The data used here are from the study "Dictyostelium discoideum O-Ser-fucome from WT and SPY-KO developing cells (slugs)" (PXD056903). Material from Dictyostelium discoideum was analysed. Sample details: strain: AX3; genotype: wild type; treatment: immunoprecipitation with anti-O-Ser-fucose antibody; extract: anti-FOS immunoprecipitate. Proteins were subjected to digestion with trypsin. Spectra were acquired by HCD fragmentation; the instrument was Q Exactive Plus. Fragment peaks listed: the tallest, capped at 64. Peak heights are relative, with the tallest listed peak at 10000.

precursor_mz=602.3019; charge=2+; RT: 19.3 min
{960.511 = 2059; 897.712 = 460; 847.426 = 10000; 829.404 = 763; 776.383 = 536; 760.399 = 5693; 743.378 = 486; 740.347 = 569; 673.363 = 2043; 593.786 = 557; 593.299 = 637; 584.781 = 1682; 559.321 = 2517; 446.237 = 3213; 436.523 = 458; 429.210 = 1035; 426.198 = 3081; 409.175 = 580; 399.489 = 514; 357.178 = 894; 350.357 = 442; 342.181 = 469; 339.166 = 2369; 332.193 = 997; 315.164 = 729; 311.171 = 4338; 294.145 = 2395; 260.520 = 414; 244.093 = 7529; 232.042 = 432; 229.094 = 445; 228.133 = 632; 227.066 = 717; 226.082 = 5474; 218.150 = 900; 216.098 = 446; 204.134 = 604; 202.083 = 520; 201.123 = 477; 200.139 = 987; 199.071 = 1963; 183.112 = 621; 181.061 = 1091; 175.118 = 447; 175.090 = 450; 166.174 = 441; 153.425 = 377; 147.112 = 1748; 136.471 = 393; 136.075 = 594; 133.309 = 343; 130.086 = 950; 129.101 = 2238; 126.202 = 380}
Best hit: ENISSNLNNAK, probability 99%
Formula: C48H82N16O20
Calculated monoisotopic mass: 1202.5891 Da
Cleavages seen: 9 of 10
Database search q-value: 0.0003
Species: Dictyostelium discoideum
Observed mass: 1202.589 Da
Stretches of unproven order: E1-N2
Matched peaks: 129.101: y1-H2O; 130.086: y1-NH3; 147.112: y1; 200.139: y2-H2O; 201.123: y2-NH3; 202.083: internal SN; 216.098: a2; 218.150: y2; 226.082: b2-H2O; 227.066: b2-NH3; 228.133: internal NI; 229.094: internal NN; 244.093: b2; 315.164: y3-NH3; 332.193: y3; 339.166: b3-H2O; 342.181: internal NLN; 357.178: b3; 426.198: b4-H2O; 429.210: y4-NH3; 446.237: y4; 559.321: y5; 593.299: precursor-H2O 2+; 593.786: precursor-NH3 2+; 673.363: y6; 760.399: y7; 847.426: y8; 960.511: y9